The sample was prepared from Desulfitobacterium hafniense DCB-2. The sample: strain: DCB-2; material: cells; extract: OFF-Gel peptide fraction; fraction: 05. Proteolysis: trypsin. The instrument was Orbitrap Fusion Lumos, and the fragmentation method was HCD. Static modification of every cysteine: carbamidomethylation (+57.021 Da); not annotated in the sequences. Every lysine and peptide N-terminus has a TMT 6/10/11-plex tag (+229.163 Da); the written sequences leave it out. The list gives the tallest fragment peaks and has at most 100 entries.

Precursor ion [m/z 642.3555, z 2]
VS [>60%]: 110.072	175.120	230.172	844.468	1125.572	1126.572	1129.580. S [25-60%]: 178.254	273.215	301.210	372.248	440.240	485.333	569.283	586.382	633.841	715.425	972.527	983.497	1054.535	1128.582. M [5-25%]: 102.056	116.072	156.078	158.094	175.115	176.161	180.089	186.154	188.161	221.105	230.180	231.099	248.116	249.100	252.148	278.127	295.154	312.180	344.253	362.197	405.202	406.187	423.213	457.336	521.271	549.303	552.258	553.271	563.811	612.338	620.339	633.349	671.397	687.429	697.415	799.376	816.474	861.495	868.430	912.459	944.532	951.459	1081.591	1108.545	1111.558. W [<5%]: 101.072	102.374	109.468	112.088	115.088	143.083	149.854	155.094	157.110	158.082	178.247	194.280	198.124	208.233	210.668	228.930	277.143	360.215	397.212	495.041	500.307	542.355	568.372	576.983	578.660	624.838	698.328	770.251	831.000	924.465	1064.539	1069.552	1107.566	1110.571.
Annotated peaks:
175.120	y1+
312.180	y2+
440.240	y3+
569.283	y4+
698.328	y5+
799.376	y6+
912.459	y7+
983.497	y8+
301.210	b1+
372.248	b2+
485.333	b3+
586.382	b4+
715.425	b5+
844.468	b6+
972.527	b7+
157.110	y1-H2O+
158.094	y1-NH3+
295.154	y2-NH3+
423.213	y3-NH3+
552.258	y4-NH3+
568.372	b4-H2O+
697.415	b5-H2O+
273.215	a1+
344.253	a2+
457.336	a3+
687.429	a5+
816.474	a6+
944.532	a7+
633.349	precursor-H2O++
633.841	precursor-NH3++
231.099	int(TE)
101.072	Q immonium
102.056	E immonium
110.072	H immonium
112.088	R-NH3 immonium
230.172	intact tag
Candidate peptides: {"AALTEEQHR": "near certain, 99%"}
Elemental formula: C51[13C]4H91N16[15N]O18 | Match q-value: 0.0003 | Source protein: Chromosome segregation ATPase-like protein (Dhaf_0670, B8FVU9) | Residues: 301-309 | Organism: Desulfitobacterium hafniense | Observed mass: 1282.696 Da